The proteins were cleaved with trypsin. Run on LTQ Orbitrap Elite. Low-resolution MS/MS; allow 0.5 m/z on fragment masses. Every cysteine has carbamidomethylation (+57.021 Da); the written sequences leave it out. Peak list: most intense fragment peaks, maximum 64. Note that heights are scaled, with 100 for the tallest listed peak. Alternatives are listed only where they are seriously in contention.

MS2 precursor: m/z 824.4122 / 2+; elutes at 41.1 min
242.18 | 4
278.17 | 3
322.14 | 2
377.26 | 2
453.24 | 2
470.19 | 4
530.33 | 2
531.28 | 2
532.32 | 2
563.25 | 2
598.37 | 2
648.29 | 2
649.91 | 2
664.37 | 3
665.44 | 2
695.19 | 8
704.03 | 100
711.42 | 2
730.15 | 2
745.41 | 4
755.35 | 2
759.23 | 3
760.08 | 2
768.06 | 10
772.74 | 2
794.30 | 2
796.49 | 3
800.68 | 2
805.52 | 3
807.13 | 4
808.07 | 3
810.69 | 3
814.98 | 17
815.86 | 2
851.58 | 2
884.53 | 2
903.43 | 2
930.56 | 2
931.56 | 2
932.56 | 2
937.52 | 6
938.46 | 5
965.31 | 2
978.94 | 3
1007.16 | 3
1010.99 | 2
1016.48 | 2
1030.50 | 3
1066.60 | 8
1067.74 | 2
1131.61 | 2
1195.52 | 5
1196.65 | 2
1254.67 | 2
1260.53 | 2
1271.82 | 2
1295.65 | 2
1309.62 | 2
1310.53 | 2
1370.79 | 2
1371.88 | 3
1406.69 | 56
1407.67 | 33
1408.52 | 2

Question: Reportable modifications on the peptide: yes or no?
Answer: No, there is none to report.

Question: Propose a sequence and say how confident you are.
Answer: LKPNEESWTWVMK - 99%

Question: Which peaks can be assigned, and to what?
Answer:
704.03 → y11++
1406.69 → y11
1407.67 → y11 13C
814.98 → p-H2O++
768.06 → y12++
695.19 → y11-H2O++ or y11-NH3++
1066.60 → y8
937.52 → y7
1195.52 → y9
242.18 → b2
664.37 → y5
278.17 → y2
711.42 → b6
322.14 → b3-NH3
1196.65 → y9 13C
563.25 → y4
377.26 → y3
1067.74 → y8 13C
665.44 → y5 13C

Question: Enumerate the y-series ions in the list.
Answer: y2, y3, y4, y5, y7, y8, y9, y11 and y12.

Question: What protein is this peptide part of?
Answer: ATP synthase subunit p18, mitochondrial (Tb427.05.1710, P0DPG4), residues 113 to 125.